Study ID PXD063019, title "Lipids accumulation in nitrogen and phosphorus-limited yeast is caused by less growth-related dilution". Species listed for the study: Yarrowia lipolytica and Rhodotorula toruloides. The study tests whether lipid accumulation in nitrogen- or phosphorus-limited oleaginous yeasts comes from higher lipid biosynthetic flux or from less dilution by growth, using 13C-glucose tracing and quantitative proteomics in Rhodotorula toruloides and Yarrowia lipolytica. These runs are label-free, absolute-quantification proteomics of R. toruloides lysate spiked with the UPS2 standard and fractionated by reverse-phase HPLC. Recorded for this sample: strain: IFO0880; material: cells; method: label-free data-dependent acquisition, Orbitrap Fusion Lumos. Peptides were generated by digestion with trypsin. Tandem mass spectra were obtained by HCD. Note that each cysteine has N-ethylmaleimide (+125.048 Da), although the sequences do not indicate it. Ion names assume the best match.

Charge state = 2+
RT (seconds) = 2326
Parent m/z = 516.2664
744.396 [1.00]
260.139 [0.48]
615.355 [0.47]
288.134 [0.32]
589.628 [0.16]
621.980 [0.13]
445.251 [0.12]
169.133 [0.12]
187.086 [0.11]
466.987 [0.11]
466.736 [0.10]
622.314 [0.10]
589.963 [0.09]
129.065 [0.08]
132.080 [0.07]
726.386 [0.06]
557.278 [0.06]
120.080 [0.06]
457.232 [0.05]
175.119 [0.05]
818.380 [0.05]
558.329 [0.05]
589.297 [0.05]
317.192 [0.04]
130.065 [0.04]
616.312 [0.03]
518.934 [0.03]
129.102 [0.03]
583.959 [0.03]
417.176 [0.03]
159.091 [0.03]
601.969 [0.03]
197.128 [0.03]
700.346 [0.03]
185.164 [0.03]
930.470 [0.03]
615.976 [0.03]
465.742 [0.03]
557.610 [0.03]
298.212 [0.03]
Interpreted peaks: 744.396 [y(7)]; 260.139 [a(2)]; 615.355 [y(6)]; 288.134 [b(2)]; 445.251 [y(4)]; 726.386 [y(7)-18]; 457.232 [y(8)-17(2+)]; 175.119 [y(1)]; 558.329 [y(5)]; 317.192 [y(3)]; 417.176 [b(3)]; 159.091 [immonium W]; 930.470 [y(8)]; 465.742 [y(8)(2+)]
Shortlist: {"TWEGIQAAR": "almost certain"}
Formula: C45H70N14O14
Calculated mass: 1030.5196 Da
Share of listed intensity explained: 63%
Backbone bonds with an ion: 7 of 8
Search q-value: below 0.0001
Precursor neutral mass: 1030.518 Da
Order not shown by the fragments: none